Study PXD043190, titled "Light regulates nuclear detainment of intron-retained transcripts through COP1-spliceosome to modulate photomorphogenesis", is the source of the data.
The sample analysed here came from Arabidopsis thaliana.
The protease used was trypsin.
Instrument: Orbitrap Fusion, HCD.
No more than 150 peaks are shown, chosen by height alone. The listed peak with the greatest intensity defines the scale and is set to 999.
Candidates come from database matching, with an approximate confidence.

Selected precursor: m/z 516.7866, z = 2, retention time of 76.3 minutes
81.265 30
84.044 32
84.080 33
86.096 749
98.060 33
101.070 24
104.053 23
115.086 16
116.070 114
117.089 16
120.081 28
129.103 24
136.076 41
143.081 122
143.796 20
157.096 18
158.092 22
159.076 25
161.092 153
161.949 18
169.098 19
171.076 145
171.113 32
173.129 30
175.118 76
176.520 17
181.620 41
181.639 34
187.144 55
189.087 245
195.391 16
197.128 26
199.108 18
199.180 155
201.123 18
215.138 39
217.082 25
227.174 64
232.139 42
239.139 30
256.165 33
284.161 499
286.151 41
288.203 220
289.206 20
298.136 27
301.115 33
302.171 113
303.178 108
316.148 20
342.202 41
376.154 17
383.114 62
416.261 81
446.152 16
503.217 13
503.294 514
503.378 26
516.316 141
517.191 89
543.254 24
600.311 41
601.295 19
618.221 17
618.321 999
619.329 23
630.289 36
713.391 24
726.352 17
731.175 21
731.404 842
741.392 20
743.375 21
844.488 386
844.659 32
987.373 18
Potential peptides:
1. STLLDSLAGR, 99%
Chemical formula: C43H77N13O16
Calculated monoisotopic mass: 1031.5611 Da
Error: -2.4 ppm
Intensity explained: 75%
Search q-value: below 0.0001
Measured neutral mass: 1031.559 Da
Order taken from the database: S1-T2, L7-A8
Peak assignments:
86.10  imm. L/I
158.09  y1-NH3+
161.09  a2+
171.08  b2-H2O+
173.13  int(SL-CO)
175.12  y1+
187.14  int(TL-CO)
189.09  b2+
197.13  int(TL-H2O)
199.18  int(LL-CO)
201.12  int(SL)
215.14  int(TL)
227.17  int(LL)
232.14  y2+
284.16  b3-H2O+
286.15  y3-NH3+
302.17  b3+
316.15  int(LDS)
342.20  int(LLD)
416.26  y4+
503.29  y5+
600.31  y6-H2O+
601.30  y6-NH3+
618.32  y6+
619.33  y6+ isotope
713.39  y7-H2O+
731.40  y7+
844.49  y8+